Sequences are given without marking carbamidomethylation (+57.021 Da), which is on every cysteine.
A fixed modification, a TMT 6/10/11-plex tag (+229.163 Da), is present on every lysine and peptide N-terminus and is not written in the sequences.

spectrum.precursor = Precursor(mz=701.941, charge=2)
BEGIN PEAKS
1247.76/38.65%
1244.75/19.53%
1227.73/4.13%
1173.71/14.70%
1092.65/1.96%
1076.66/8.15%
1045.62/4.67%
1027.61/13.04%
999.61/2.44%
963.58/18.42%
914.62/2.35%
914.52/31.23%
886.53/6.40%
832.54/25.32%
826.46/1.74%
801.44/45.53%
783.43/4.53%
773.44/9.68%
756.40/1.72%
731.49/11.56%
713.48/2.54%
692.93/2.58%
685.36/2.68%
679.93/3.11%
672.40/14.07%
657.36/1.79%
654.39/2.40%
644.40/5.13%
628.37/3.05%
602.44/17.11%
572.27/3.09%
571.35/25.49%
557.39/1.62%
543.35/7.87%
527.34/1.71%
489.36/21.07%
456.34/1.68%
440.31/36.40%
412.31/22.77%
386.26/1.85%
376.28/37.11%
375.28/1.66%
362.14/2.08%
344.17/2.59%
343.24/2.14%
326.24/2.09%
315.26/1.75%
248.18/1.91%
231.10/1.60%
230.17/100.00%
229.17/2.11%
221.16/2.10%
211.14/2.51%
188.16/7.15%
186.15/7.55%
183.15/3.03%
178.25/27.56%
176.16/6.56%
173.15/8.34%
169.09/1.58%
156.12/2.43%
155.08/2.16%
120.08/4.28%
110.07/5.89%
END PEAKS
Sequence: PLMTELLK (99%)
Modified residues: only the fixed ones | Monoisotopic mass: 1401.8671 Da | Bonds covered: 7 of 7 | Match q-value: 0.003 | Stretches of unproven order: none
Identified fragments: y1 +K 376.28, y2 +L 489.36, y3 +L 602.44, y4 +E 731.49, y5 +T 832.54, y6 +M 963.58, y7 +L 1076.66, b2 +PL 440.31, b3 +M 571.35, b4 +T 672.40, b5 +E 801.44, b6 +L 914.52, b7 +L 1027.61, y4-H2O 713.48, b4-H2O 654.39, b5-H2O 783.43, a2 412.31, a3 543.35, a4 644.40, a5 773.44, a6 886.53, a7 999.61, parent-H2O++ 692.93, TE internal 231.10, MTE internal 362.14, intact tag 230.17

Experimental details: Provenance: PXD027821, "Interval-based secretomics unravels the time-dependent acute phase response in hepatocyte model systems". The sample under study is from Homo sapiens. Conditions of this sample: material: secretome (cell culture supernatant). The peptides come from proteins digested with trypsin. The peptides were measured on Q Exactive.